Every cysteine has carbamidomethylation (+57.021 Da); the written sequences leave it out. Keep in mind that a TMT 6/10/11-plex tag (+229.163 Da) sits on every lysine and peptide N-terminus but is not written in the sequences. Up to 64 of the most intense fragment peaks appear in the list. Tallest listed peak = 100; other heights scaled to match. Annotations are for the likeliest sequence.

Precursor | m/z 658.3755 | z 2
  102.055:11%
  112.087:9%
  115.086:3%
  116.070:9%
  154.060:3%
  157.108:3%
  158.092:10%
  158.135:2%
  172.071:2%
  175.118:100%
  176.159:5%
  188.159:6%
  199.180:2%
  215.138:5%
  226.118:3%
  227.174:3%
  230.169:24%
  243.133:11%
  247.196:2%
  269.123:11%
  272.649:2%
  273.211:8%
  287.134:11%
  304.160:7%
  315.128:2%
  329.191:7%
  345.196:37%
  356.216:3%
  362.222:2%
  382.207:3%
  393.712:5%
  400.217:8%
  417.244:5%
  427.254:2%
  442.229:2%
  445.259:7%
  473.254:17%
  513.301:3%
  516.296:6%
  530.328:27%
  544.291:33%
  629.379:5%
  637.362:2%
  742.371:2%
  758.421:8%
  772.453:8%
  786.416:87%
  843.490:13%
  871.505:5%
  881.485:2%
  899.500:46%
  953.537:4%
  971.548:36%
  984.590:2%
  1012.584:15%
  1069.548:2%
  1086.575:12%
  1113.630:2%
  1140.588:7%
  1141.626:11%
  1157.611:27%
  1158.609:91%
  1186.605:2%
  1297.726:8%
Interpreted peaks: 102.055 (imm. E), 112.087 (imm. R-17), 157.108 (y1-18), 158.092 (y1-17), 175.118 (y1), 199.180 (int. LL-28), 215.138 (int. LE-28), 227.174 (int. LL), 230.169 (tag ion), 243.133 (int. LE), 287.134 (y2-17), 304.160 (y2), 345.196 (b1), 356.216 (int. LEL), 400.217 (y3-17), 417.244 (y3), 427.254 (int. ALEL), 442.229 (int. QALE), 445.259 (a2), 473.254 (b2), 513.301 (y4-17), 516.296 (a3), 530.328 (y4), 544.291 (b3), 758.421 (a5), 772.453 (y6), 786.416 (b5), 843.490 (y7), 871.505 (a6), 881.485 (b6-18), 899.500 (b6), 953.537 (y8-18), 971.548 (y8), 984.590 (a7), 1012.584 (b7), 1113.630 (a8), 1141.626 (b8)
Candidate peptides:
#1 DQALELLER (prob. 0.99)
Chemical formula: C54[13C]4H99N14[15N]O19
Mass error: +1.4 ppm
Matched intensity: 72%
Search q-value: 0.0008
From protein: Proteasome subunit beta (NEMVEDRAFT_v1g193516, A7STW4)
Order not fixed by the main ion series: L4-E5

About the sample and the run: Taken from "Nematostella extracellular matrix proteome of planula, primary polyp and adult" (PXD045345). Organism(s): Nematostella vectensis. Recorded for this sample: material: decellularized mesoglea (extracellular matrix). Protein cleavage by trypsin. The measurements were made on Q Exactive.